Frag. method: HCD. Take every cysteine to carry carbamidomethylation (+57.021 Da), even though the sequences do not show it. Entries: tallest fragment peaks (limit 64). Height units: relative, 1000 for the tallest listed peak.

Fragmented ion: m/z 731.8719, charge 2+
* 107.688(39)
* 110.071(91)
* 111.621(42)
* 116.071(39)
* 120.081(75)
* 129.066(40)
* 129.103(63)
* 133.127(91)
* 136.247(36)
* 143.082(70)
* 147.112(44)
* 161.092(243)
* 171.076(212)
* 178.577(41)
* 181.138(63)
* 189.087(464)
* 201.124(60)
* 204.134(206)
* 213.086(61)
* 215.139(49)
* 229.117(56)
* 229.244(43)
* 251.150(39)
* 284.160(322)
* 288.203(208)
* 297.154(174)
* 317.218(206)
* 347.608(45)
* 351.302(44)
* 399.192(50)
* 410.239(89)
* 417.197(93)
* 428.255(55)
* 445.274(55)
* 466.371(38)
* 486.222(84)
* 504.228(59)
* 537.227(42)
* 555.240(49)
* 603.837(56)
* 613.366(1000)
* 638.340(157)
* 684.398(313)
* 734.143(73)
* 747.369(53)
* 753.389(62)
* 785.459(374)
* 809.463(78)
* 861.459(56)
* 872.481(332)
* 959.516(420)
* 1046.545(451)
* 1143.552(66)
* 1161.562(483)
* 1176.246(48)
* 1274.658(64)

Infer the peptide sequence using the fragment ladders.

At charge 2+, a precursor m/z of 731.8719 gives a neutral mass of 1461.729 Da.

Here is the y series, read from the C-terminus and starting from water plus a proton (19.018):
y1 147.112: +128.094 = K
y2 204.134: +57.022 = G
y3 317.218: +113.084 = L/I
y4 445.274: +128.056 = Q
y6 613.366: +168.092 = a gap that may be A + P (this step gives no order)
y7 684.398: +71.032 = A
y8 785.459: +101.061 = T
y9 872.481: +87.022 = S
y10 959.516: +87.035 = S
y11 1046.545: +87.029 = S
y12 1161.562: +115.017 = D
y13 1274.658: +113.096 = L/I
MH+ minus the last y ion: 188.08 = a gap that may be G + M, or S + T (this step gives no order)

b series from the N-terminal end, starting value H+ (1.007):
b2 189.087: +188.080 = a gap that may be G + M, or S + T (this step gives no order)
b4 417.197: +228.110 = a gap that may be D + L/I, or E + V, or M + P (this step gives no order)
b5 504.228: +87.031 = S

Putting the steps together: <188.080>LDSSSTA<168.092>QLGK. This is not a full sequence. L is written for L/I.

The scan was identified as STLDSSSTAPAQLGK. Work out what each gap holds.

The gap of 188.080 is ST, calculated 188.080.
The gap of 168.092 is PA, calculated 168.090.
Total: 1461.731 Da calculated, 1461.729 Da from the precursor.

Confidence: 99%
Fragment matches:
| m/z | ion |
|---|---|
| 147.112 | y1 |
| 204.134 | y2 |
| 317.218 | y3 |
| 445.274 | y4 |
| 613.366 | y6 |
| 684.398 | y7 |
| 785.459 | y8 |
| 872.481 | y9 |
| 959.516 | y10 |
| 1046.545 | y11 |
| 1161.562 | y12 |
| 1274.658 | y13 |
| 189.087 | b2 |
| 417.197 | b4 |
| 504.228 | b5 |
| 129.103 | y1-H2O |
| 428.255 | y4-NH3 |
| 1143.552 | y12-H2O |
| 171.076 | b2-H2O |
| 284.160 | b3-H2O |
| 399.192 | b4-H2O |
| 486.222 | b5-H2O |
| 161.092 | a2 |
| 201.124 | internal-LD-CO |
| 215.139 | internal-TL |
| 229.117 | internal-LD |
| 297.154 | internal-PAQ |
| 410.239 | internal-PAQL |